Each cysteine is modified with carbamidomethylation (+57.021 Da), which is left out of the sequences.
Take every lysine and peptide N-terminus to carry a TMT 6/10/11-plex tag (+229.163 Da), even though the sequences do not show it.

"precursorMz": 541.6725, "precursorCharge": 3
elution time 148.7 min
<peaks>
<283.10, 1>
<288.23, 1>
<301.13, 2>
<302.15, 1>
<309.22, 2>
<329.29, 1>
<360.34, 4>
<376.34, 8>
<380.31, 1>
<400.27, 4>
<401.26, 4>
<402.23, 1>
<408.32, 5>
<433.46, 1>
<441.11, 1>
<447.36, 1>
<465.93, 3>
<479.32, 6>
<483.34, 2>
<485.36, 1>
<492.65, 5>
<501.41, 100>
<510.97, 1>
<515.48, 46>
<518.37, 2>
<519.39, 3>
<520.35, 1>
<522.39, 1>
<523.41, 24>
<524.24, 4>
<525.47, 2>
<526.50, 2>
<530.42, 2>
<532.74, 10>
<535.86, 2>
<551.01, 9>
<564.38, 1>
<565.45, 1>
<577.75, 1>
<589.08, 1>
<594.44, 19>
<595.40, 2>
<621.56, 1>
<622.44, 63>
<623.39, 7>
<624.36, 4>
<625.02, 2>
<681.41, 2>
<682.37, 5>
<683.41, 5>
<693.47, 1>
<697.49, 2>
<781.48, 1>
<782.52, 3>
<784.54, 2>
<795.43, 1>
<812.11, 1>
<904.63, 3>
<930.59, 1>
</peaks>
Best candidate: VPPVPPNVAFK
Conf.: 0.99
Mods: only the fixed ones | Chemical formula: C73[13C]8H129N15[15N]2O17 | Precursor error: -0.3 ppm | Share of listed intensity explained: 74% | Backbone bonds with an ion: 5 of 10 | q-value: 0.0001 | Protein: Metal-response element-binding transcription factor 2 (MTF2, Q9Y483) | Position in protein: 350-360
Ions assigned: {"y1": 376.34, "y3": 594.44, "y6": 904.63, "y7^2": 501.41, "b4": 622.44, "b5^2": 360.34, "b7^2": 465.93, "b8^2": 515.48, "b2-H2O": 408.32, "y2 or b3": 523.41, "y8^2 or b9^2": 551.01, "y3+i": 595.40, "b4+i": 623.39}

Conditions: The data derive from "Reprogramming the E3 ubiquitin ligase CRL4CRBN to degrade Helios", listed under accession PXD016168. The sample material stems from Homo sapiens. The sample: run type: fraction series; strain: Jurkat; material: cells; health: T-cell acute lymphoblastic leukemia cell line; time: 4 hours; tmt channels: vehicle (DMSO) x3, ALV1 1 µM, ALV2 1 µM; fraction: 21. Proteins were digested with trypsin. MS2 spectra: CID, acquired on Orbitrap Fusion Lumos. Fragment masses are of low resolution, good to about 0.5 m/z.